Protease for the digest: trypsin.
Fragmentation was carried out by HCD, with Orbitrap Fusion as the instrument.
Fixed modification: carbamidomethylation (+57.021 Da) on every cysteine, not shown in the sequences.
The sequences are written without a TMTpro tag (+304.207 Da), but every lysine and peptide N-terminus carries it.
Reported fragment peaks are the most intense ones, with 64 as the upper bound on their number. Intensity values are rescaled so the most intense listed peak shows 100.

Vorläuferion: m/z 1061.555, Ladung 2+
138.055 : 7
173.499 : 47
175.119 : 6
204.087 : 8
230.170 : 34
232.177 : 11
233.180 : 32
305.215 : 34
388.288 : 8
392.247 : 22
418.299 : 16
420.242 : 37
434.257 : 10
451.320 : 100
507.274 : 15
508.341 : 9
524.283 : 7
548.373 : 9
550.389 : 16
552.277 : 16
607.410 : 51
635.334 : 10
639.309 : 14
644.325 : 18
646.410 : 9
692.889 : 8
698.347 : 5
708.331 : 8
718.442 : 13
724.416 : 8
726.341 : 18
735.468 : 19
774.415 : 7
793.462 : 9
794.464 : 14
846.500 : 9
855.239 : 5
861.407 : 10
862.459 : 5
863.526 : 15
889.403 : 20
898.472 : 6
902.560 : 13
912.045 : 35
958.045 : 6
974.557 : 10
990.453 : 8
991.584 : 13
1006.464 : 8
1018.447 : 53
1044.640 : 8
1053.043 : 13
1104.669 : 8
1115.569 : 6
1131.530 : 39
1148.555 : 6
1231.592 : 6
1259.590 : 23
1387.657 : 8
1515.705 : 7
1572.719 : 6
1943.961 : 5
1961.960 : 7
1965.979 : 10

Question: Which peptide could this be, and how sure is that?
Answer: SCSSYELQQQGVK (prob. 99%)

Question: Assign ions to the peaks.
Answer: [(451.32, "y(1) +K"), (550.39, "y(2) +V"), (607.41, "y(3) +G"), (735.47, "y(4) +Q"), (863.53, "y(5) +Q"), (991.58, "y(6) +Q"), (1104.67, "y(7) +L"), (392.25, "b(1) +S"), (552.28, "b(2) +C"), (639.31, "b(3) +S"), (726.34, "b(4) +S"), (889.40, "b(5) +Y"), (1018.45, "b(6) +E"), (1131.53, "b(7) +L"), (1259.59, "b(8) +Q"), (1387.66, "b(9) +Q"), (1515.71, "b(10) +Q"), (1572.72, "b(11) +G"), (718.44, "y(4)-NH3"), (846.50, "y(5)-NH3"), (974.56, "y(6)-NH3"), (708.33, "b(4)-H2O"), (524.28, "a(2)"), (698.35, "a(4)"), (861.41, "a(5)"), (990.45, "a(6)"), (1231.59, "a(8)"), (1053.04, "precursor-NH3^2+"), (305.22, "tag ion")]

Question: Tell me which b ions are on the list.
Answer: b1, b2, b3, b4, b5, b6, b7, b8, b9, b10 and b11.

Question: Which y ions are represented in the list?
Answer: y1, y2, y3, y4, y5, y6 and y7.

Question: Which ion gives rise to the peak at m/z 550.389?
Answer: The peak at m/z 550.389 is assigned to y(2), which represents the last 2 residues (VK), charge 1+.

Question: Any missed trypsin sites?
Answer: No missed sites.